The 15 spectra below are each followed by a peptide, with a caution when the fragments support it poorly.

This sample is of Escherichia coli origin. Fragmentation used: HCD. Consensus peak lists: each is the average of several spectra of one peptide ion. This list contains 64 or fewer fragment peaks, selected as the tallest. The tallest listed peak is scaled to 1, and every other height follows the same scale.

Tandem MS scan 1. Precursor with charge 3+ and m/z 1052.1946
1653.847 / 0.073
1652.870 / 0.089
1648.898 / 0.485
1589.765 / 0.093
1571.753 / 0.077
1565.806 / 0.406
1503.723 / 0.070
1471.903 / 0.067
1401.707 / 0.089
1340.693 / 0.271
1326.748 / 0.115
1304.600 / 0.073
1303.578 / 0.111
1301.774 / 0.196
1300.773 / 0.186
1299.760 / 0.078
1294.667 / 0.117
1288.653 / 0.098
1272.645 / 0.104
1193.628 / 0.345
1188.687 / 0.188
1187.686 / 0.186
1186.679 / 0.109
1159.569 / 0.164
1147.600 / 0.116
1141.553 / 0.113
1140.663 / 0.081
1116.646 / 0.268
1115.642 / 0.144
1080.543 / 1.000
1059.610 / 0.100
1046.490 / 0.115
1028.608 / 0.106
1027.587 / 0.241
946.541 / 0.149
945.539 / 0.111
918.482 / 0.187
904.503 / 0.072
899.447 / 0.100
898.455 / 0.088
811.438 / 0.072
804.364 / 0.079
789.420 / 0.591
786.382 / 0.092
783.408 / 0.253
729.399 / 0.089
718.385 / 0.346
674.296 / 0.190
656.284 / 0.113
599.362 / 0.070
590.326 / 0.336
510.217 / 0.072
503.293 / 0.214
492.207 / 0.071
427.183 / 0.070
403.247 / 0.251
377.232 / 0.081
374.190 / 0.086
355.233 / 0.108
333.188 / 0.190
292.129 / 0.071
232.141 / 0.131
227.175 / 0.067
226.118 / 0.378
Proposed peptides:
1. ELNSTQ(deam)PFQLLETSPQFIYQAQSGLTGR: 55%
2. ELN(deam)STQPFQLLETSPQFIYQAQSGLTGR: 40%
These differ only in where the modification sits.
Protein's organism: Escherichia coli
Assignments under the best match: internal-PQ (226.118), internal-LL (227.175), y2 (232.141), internal-YQ (292.129), y3 (333.188), internal-QLL (355.233), b4-NH3 (427.183), y5 (503.293), y6 (590.326), internal-PFQLL (599.362), b6-H2O (656.284), b6 (674.296), y7 (718.385), y14++ (783.408), y8 (789.420), y10 (1080.543), b10-H2O (1141.553), b10 (1159.569), y11 (1193.628), b11 (1272.645), y12 (1340.693), y14 (1565.806), b14-H2O (1571.753), b14 (1589.765)

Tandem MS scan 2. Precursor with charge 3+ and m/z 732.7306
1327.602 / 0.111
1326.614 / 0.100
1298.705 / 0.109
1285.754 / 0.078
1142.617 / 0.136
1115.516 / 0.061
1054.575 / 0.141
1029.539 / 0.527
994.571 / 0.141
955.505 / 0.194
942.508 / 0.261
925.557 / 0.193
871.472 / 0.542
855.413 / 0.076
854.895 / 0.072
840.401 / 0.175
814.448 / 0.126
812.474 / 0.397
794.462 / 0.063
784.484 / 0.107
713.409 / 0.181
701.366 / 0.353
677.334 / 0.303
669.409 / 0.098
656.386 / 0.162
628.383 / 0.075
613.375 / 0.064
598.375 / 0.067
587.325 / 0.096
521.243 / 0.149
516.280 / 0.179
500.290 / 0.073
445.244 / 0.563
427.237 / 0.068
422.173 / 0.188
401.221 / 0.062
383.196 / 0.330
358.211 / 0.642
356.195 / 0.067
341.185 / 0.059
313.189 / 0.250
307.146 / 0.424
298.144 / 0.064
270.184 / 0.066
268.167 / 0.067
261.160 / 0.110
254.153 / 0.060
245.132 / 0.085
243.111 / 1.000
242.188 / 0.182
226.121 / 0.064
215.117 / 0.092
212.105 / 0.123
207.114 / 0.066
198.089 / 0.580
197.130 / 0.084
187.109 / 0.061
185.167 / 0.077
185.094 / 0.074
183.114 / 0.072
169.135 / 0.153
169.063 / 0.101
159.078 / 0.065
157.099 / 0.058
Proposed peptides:
1. (cam)-GQPSKPFVGVLSAGINAASPNK: 98%
Molecular formula: C97H158N28O30
Cleavages seen: 14 of 21
Protein's organism: Escherichia coli
Order not shown by the fragments: G1-Q2, P3-V8, N21-K22
Assignments: internal-VG (157.099), internal-SA (159.078), internal-PS (185.094), internal-PN (212.105), a2 (215.117), internal-QP (226.121), b2 (243.111), internal-PF (245.132), y2 (261.160), internal-GVL (270.184), internal-PSK (313.189), y3-NH3 (341.185), internal-AGIN (356.195), y3 (358.211), internal-PFVG (401.221), y4-H2O (427.237), y4 (445.244), internal-PFVGV (500.290), y5 (516.280), y6 (587.325), internal-PFVGVL (613.375), internal-PSKPFV (656.386), y7 (701.366), y8 (814.448), y9 (871.472), y10 (942.508), b9 (955.505), y11 (1029.539), b10 (1054.575), y12 (1142.617), y14 (1298.705)

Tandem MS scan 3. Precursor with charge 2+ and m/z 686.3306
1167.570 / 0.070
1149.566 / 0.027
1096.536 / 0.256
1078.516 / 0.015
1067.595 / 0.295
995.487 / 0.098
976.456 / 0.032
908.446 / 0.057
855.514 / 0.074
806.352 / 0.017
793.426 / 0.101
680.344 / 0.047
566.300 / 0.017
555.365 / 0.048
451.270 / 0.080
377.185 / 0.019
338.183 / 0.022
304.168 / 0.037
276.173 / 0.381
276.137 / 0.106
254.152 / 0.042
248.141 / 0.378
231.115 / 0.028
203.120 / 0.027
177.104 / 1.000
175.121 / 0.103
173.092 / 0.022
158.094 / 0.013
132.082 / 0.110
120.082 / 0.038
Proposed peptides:
1. (cam)-FATSDLNDLYR: 99%
Molecular formula: C60H90N16O21
Cleavages seen: 10 of 10
Protein's organism: Escherichia coli
Order not shown by the fragments: none
Assignments: imm F (120.082), y1-NH3 (158.094), internal-AT (173.092), y1 (175.121), a1 (177.104), a2 (248.141), b2 (276.137), y2 (338.183), b3 (377.185), y3 (451.270), y4 (566.300), y5 (680.344), y6 (793.426), y7 (908.446), y8 (995.487), y9-H2O (1078.516), y9 (1096.536), y10-H2O (1149.566), y10 (1167.570)

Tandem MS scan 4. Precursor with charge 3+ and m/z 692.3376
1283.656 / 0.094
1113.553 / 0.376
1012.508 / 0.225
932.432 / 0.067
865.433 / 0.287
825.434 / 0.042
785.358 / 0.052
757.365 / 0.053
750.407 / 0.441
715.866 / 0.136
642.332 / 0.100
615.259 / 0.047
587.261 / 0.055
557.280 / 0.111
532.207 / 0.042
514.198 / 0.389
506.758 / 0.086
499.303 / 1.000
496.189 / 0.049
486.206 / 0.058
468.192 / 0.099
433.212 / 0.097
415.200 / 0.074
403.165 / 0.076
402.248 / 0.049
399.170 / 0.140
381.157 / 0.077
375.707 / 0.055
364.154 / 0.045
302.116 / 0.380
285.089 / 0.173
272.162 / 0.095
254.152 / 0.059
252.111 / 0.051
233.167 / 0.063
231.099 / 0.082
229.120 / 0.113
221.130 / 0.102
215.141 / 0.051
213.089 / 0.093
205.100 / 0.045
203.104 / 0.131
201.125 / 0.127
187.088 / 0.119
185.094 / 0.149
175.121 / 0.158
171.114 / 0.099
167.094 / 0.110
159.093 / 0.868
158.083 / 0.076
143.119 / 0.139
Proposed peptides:
1. ETWDLFGITFDGH(cam)PNLR: 99%
Molecular formula: C95H135N25O28
Cleavages seen: 11 of 16
Protein's organism: Escherichia coli
Order not shown by the fragments: E1-T2, W3-D4, G7-I8, G12-H13, N15-L16
Assignments: internal-GI-CO (143.119), imm W (159.093), internal-GI (171.114), y1 (175.121), internal-DL-CO (201.125), a2 (203.104), internal-FG (205.100), b2-H2O (213.089), internal-IT (215.141), internal-DL (229.120), b2 (231.099), internal-GH(cam) (252.111), internal-GIT-H2O (254.152), internal-GIT (272.162), internal-WD (302.116), internal-TFD (364.154), y6++ (375.707), b3-H2O (399.170), y3 (402.248), internal-TWD (403.165), internal-WDL (415.200), internal-DLFG (433.212), y4 (499.303), y8++ (506.758), b4-H2O (514.198), b4 (532.207), y9++ (557.280), y11++ (642.332), y12++ (715.866), y6 (750.407), y7 (865.433), y8 (1012.508), y9 (1113.553), y11 (1283.656)

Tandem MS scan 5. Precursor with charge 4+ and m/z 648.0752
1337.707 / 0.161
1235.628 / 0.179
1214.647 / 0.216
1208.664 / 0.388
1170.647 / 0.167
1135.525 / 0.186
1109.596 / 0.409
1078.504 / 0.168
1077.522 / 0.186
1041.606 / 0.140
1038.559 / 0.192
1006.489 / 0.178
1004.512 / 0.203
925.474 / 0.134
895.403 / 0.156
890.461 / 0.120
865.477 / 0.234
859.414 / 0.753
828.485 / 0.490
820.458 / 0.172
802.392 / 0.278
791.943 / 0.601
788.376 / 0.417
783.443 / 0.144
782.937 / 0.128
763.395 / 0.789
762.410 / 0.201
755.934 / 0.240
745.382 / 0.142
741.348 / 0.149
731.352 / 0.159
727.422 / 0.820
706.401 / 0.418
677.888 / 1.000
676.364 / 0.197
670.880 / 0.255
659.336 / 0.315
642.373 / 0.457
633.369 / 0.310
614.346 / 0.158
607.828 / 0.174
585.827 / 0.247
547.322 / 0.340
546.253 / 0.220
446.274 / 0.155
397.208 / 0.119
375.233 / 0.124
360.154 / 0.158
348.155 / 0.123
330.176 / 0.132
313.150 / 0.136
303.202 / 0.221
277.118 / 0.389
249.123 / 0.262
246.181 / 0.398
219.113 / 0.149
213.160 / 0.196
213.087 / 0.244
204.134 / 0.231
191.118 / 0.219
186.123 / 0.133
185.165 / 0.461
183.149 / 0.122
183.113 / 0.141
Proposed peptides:
1. IQQQQDIDNGTLPDFISETASIR: 90%
Molecular formula: C110H177N31O41
Cleavages seen: 7 of 22
Protein's organism: Escherichia coli
Order not shown by the fragments: I1-D6, I7-L12, P13-I16, S21-R23
Assignments: y6-NH3++ (330.176), internal-PDF (360.154), y3 (375.233), y4 (446.274), y5 (547.322), y6-NH3 (659.336), y6 (676.364), b6 (741.348), y7-H2O (745.382), y7 (763.395), y15-NH3++ (802.392), y16-H2O++ (859.414), y11 (1235.628)

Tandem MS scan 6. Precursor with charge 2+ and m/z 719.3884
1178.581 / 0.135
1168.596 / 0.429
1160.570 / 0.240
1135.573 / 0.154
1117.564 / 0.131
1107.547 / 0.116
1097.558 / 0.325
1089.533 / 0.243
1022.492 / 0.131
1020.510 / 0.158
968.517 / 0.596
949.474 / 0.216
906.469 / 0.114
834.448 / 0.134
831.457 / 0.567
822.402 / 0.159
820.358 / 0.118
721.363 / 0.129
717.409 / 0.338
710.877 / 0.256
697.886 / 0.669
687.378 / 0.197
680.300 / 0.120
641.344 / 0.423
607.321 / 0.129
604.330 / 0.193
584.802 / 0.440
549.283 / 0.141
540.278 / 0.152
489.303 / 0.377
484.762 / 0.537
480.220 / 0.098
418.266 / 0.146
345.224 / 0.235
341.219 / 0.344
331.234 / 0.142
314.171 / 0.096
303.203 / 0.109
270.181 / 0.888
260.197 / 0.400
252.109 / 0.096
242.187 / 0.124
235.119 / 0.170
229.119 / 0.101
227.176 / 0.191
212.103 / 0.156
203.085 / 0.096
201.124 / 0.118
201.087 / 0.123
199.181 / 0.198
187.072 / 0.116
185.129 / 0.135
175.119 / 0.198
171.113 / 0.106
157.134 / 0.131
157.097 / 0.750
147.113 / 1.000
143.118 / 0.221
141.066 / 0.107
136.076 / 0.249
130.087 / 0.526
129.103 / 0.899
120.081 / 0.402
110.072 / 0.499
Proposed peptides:
1. (carb)-LLAEHNLDASAIK: 99%
Molecular formula: C62H104N18O21
Cleavages seen: 12 of 12
Protein's organism: Escherichia coli
Order not shown by the fragments: none
Assignments: imm H (110.072), a1 (129.103), y1-NH3 (130.087), y1 (147.113), b1 (157.097), internal-LA-CO (157.134), internal-LA (185.129), internal-DA (187.072), internal-AE (201.087), internal-LD-CO (201.124), internal-LD (229.119), a2 (242.187), internal-HN (252.109), y2 (260.197), b2 (270.181), internal-LAE (314.171), y3 (331.234), b3 (341.219), y4 (418.266), internal-HNLD (480.220), y9++ (484.762), y5 (489.303), y10-H2O++ (540.278), y10++ (549.283), y11++ (584.802), y6 (604.330), b5 (607.321), y12++ (641.344), precursor-NH3++ (710.877), y7 (717.409), b6 (721.363), y8 (831.457), b7 (834.448), b8 (949.474), y9 (968.517), b9 (1020.510), b10-H2O (1089.533), y10 (1097.558), b10 (1107.547), b11-H2O (1160.570), y11 (1168.596), b11 (1178.581)

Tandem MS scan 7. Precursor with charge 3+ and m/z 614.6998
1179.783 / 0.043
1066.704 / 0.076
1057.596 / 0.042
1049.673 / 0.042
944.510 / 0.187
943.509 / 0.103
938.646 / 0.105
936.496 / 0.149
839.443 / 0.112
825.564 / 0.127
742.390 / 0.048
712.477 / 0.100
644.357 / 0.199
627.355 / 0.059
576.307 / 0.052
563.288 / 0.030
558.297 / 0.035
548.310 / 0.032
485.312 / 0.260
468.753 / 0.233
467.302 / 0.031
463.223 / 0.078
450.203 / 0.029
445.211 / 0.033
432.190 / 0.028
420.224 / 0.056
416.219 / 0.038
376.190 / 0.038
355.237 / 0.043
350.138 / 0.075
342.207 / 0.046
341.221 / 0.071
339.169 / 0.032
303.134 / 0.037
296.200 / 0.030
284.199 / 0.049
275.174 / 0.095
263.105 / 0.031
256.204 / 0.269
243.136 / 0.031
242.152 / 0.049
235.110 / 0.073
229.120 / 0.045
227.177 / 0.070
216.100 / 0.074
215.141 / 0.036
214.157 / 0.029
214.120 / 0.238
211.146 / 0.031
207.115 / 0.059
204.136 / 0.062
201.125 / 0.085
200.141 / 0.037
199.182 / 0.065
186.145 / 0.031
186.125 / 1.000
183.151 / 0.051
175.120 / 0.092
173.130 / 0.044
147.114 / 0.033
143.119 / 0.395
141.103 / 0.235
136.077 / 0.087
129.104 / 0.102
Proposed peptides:
1. (cam)-GVFSSQLQLLVKPIAGK: 99%
Molecular formula: C85H144N22O23
Cleavages seen: 10 of 16
Protein's organism: Escherichia coli
Order not shown by the fragments: G1-V2, F3-Q6, V11-K12, P13-I14
Assignments: y1-H2O (129.104), y1 (147.114), a2 (186.125), y2 (204.136), b2 (214.120), internal-IAG (242.152), y3 (275.174), internal-SSQ (303.134), internal-LQL (355.237), internal-SSQL (416.219), internal-FSSQ (450.203), y5 (485.312), y7 (712.477), y8 (825.564), y9 (938.646), y10-NH3 (1049.673), y10 (1066.704), y11 (1179.783)

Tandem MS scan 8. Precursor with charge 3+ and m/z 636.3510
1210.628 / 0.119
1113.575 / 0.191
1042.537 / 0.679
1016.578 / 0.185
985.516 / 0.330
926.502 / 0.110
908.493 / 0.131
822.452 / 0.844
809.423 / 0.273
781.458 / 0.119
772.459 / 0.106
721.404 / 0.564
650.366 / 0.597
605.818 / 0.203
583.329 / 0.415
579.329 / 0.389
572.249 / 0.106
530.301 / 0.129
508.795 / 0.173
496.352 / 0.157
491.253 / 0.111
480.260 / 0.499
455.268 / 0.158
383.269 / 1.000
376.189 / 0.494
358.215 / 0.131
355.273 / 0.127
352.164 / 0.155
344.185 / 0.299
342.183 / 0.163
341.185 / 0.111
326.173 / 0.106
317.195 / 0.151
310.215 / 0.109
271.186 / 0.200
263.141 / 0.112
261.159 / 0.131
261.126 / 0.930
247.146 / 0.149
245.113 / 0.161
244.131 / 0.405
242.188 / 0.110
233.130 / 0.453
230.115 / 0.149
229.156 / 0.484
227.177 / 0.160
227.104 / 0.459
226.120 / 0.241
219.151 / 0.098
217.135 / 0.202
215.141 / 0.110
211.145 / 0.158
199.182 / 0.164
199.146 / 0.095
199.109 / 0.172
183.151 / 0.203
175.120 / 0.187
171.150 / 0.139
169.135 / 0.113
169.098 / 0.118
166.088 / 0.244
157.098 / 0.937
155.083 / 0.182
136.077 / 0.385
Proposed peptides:
1. (carb)-LLILGSGPAGYTAAVYAAR: 99%
Molecular formula: C87H139N23O25
Cleavages seen: 14 of 18
Protein's organism: Escherichia coli
Order not shown by the fragments: G5-G7
Assignments: imm Y (136.077), internal-GP (155.083), b1 (157.098), internal-PA (169.098), y1 (175.120), internal-LI-CO (199.182), internal-GPA (226.120), internal-LI (227.177), a2 (242.188), internal-TAA (244.131), internal-VY (263.141), y3 (317.195), a3 (355.273), b3 (383.269), y4 (480.260), b4 (496.352), y5 (579.329), y12++ (605.818), y6 (650.366), y7 (721.404), y8 (822.452), y9 (985.516), y10 (1042.537), y11 (1113.575), y12 (1210.628)

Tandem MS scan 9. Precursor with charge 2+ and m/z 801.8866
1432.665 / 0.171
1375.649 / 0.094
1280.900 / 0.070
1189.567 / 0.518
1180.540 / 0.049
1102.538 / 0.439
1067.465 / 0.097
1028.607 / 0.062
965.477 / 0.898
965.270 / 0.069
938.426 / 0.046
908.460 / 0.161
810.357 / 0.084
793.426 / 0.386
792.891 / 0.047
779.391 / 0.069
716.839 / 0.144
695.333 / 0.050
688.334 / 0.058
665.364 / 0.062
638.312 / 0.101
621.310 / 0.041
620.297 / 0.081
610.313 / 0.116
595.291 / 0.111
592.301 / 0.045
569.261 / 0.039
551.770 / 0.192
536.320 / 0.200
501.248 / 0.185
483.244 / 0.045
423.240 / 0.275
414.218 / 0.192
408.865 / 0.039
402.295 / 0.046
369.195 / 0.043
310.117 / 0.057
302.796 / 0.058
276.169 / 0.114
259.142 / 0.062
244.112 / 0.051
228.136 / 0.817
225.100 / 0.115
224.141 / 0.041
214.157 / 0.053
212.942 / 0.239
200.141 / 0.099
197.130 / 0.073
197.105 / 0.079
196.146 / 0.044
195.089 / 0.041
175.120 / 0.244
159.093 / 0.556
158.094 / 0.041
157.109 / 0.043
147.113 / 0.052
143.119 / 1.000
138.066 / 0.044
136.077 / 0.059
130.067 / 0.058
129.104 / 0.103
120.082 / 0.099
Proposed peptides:
1. (cam)-LGWSHGDQEIFTR: 99%
Molecular formula: C71H103N21O22
Cleavages seen: 12 of 12
Protein's organism: Escherichia coli
Order not shown by the fragments: none
Assignments: imm F (120.082), a1 (143.119), y1-H2O (157.109), y1-NH3 (158.094), imm W (159.093), y1 (175.120), internal-HG (195.089), internal-SH-CO (197.105), a2 (200.141), internal-SH (225.100), b2 (228.136), internal-GW (244.112), y2-NH3 (259.142), y2 (276.169), internal-HGD (310.117), b3 (414.218), y3 (423.240), y8++ (483.244), b4 (501.248), y4 (536.320), y9++ (551.770), y10++ (595.291), a5 (610.313), b5-H2O (620.297), b5-H2O isotope (621.310), b5 (638.312), y5 (665.364), y11++ (688.334), b6 (695.333), y12++ (716.839), precursor-H2O++ (792.891), y6 (793.426), b7 (810.357), y7 (908.460), b8 (938.426), y8 (965.477), b9 (1067.465), y9 (1102.538), b10 (1180.540), y10 (1189.567), y11 (1375.649), y12 (1432.665)

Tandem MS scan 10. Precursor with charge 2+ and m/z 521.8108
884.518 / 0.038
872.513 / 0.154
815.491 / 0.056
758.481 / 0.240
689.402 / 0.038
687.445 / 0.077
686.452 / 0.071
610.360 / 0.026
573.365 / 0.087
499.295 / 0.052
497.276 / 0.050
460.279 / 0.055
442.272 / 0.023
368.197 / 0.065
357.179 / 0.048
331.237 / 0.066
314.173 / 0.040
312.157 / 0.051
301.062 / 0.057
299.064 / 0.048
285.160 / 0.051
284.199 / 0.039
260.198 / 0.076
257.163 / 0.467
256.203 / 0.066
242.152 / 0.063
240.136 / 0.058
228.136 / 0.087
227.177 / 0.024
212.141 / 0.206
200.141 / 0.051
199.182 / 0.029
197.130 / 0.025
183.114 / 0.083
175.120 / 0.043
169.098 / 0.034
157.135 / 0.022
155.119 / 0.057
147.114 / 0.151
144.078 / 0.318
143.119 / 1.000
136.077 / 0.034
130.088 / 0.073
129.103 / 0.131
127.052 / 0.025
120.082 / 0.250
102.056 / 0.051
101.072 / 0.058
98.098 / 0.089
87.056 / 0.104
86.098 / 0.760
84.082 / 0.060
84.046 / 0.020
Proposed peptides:
1. (cam)-LGELLEALK: 99%
Molecular formula: C47H83N11O15
Cleavages seen: 8 of 8
Protein's organism: Escherichia coli
Order not shown by the fragments: none
Assignments: imm E-H2O (84.046), imm K-NH3 (84.082), imm L/I (86.098), imm E (102.056), y1-H2O (129.103), y1-NH3 (130.088), a1 (143.119), y1 (147.114), internal-LL-CO (199.182), a2 (200.141), internal-LL (227.177), b2 (228.136), y2 (260.198), internal-LEA (314.173), y3 (331.237), b3 (357.179), y4-H2O (442.272), y4 (460.279), y5 (573.365), y6 (686.452), y7 (815.491), y8 (872.513)

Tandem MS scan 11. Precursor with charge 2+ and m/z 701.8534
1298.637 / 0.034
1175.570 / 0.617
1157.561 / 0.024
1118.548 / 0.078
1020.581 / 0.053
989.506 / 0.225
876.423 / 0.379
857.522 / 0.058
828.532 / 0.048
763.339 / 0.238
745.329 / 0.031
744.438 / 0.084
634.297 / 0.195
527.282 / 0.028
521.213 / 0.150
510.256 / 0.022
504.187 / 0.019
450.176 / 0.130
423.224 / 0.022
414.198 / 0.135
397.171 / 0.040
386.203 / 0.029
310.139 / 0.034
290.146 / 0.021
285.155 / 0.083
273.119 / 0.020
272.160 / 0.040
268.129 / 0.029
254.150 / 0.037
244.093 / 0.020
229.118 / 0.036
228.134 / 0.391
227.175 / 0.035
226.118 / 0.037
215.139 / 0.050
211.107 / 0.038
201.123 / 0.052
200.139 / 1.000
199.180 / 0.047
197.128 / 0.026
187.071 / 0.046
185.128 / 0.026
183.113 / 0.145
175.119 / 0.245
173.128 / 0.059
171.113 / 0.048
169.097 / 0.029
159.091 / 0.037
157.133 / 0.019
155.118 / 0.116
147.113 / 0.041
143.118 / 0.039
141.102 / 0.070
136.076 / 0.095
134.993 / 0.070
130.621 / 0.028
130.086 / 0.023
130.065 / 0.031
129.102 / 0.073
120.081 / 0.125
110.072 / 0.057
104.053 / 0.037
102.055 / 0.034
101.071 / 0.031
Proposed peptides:
1. NIGEILELAGCDR: 99%
Molecular formula: C58H99N17O21S
Cleavages seen: 10 of 12
Protein's organism: Escherichia coli
Order not shown by the fragments: N1-I2, G10-C11
Assignments: imm E (102.055), internal-IG-CO (143.118), internal-LA-CO (157.133), internal-IG (171.113), y1 (175.119), internal-LA (185.128), internal-GE (187.071), internal-IL-CO (199.180), a2 (200.139), b2-NH3 (211.107), internal-IL (227.175), b2 (228.134), b3-NH3 (268.129), y2-NH3 (273.119), b3 (285.155), y2 (290.146), a4 (386.203), b4-NH3 (397.171), b4 (414.198), y4 (450.176), y5-NH3 (504.187), b5-NH3 (510.256), y5 (521.213), b5 (527.282), y6 (634.297), y7-H2O (745.329), y7 (763.339), y8 (876.423), y9 (989.506), y10 (1118.548), y11-H2O (1157.561), y11 (1175.570)

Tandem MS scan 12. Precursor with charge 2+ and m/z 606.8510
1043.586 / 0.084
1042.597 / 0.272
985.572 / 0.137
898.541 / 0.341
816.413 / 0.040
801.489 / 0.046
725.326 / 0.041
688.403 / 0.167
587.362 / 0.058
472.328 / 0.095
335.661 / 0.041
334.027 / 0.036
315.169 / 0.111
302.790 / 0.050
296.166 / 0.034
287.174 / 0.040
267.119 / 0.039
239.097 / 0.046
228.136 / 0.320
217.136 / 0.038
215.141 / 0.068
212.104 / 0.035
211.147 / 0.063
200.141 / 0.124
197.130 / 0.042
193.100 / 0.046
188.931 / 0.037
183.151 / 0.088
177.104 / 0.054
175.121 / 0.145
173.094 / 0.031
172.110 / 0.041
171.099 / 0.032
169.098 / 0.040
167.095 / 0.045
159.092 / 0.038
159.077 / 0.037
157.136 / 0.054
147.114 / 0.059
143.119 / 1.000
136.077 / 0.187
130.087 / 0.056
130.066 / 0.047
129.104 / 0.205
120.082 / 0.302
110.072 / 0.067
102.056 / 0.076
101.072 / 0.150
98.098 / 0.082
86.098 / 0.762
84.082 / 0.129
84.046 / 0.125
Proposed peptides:
1. (cam)-IGSPITDLALR: 99%
Molecular formula: C53H93N15O17
Cleavages seen: 7 of 10
Protein's organism: Escherichia coli
Order not shown by the fragments: T6-D7, L8-L10
Assignments: imm L/I (86.098), a1 (143.119), y1 (175.121), internal-PI-CO (183.151), internal-IT-H2O (197.130), a2 (200.141), internal-PI (211.147), internal-IT (215.141), b2 (228.136), a3 (287.174), b3 (315.169), y4 (472.328), y6 (688.403), y7 (801.489), y8 (898.541), y9 (985.572), y10 (1042.597), y10 isotope (1043.586)

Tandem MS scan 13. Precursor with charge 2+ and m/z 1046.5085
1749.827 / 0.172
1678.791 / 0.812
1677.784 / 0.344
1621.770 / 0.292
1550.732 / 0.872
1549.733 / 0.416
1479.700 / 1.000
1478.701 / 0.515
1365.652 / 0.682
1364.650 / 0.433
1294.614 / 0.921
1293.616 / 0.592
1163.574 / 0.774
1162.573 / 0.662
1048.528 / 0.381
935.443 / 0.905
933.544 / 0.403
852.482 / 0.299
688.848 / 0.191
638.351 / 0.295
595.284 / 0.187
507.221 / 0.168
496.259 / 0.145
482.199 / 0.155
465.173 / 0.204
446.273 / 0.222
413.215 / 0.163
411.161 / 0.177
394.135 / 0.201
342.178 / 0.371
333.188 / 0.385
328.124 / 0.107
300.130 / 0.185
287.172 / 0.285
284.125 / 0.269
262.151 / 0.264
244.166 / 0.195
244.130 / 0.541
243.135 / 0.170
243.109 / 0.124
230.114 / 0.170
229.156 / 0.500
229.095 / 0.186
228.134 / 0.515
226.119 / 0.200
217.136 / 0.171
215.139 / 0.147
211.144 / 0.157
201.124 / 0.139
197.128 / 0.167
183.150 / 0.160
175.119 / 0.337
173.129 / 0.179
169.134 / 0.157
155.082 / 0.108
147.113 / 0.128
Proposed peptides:
1. INNAGAANAMNLCCTALLASR: 90%
Molecular formula: C84H146N28O28S3
Cleavages seen: 7 of 20
Protein's organism: Escherichia coli
Order not shown by the fragments: I1-N2, G5-L17
Assignments: y1 (175.119), b2 (228.134), y2 (262.151), y3 (333.188), b3 (342.178), b4 (413.215), y4 (446.273), b7-NH3 (595.284)

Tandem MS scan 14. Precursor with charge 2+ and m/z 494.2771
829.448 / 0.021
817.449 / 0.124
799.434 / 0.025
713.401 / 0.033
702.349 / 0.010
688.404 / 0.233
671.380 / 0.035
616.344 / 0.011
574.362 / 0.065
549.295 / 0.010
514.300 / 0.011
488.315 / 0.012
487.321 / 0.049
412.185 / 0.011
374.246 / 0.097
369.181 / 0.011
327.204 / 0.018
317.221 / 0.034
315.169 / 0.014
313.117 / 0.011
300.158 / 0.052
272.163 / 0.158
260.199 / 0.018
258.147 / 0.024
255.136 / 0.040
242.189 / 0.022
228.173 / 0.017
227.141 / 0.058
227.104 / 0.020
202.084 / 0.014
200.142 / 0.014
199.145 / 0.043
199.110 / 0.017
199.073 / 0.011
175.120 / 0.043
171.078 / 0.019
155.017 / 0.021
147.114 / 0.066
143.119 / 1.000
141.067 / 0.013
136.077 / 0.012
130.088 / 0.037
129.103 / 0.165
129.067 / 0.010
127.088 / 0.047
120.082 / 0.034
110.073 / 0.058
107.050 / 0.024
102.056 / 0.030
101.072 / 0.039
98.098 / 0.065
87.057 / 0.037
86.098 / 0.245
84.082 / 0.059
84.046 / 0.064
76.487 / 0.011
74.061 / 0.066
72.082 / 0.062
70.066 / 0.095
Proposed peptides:
1. (cam)-LENSLGGIK: 99%
Molecular formula: C42H74N12O15
Cleavages seen: 7 of 8
Protein's organism: Escherichia coli
Order not shown by the fragments: S4-L5
Assignments: imm E-H2O (84.046), imm K-NH3 (84.082), imm L/I (86.098), imm N (87.057), imm E (102.056), y1-H2O (129.103), y1-NH3 (130.088), a1 (143.119), y1 (147.114), internal-NS (202.084), y2-H2O (242.189), internal-SLG (258.147), y2 (260.199), a2 (272.163), b2 (300.158), internal-NSL (315.169), y3 (317.221), y4 (374.246), y6 (574.362), y7-NH3 (671.380), y7 (688.404), y8-H2O (799.434), y8 (817.449)

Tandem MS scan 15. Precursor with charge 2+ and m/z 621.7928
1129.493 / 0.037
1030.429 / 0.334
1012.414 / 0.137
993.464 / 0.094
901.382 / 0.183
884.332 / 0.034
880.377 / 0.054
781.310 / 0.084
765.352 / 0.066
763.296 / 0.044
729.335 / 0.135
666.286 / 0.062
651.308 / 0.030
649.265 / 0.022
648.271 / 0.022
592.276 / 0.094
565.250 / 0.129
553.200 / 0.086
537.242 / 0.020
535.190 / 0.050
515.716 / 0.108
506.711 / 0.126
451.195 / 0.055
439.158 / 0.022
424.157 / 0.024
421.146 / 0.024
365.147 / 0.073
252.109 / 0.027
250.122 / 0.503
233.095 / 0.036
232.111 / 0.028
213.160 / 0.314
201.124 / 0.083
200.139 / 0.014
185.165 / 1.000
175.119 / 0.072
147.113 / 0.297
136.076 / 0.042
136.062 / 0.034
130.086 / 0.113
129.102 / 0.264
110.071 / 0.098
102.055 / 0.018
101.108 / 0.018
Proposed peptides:
1. LVEGDHNIDCK: 99%
Molecular formula: C51H83N15O19S
Cleavages seen: 9 of 10
Protein's organism: Escherichia coli
Order not shown by the fragments: G4-D5
Assignments: imm K (101.108), imm E (102.055), imm H (110.071), y1-H2O (129.102), y1-NH3 (130.086), y1 (147.113), a2 (185.165), b2 (213.160), y2-H2O (232.111), y2-NH3 (233.095), y2 (250.122), internal-HN (252.109), y3 (365.147), internal-GDHN (424.157), internal-EGDH (439.158), y8++ (451.195), y9-H2O++ (506.711), y9++ (515.716), y10++ (565.250), y5 (592.276), b6 (651.308), y6 (729.335), b7 (765.352), y8 (901.382), b9 (993.464), y9-H2O (1012.414), y9 (1030.429), y10 (1129.493)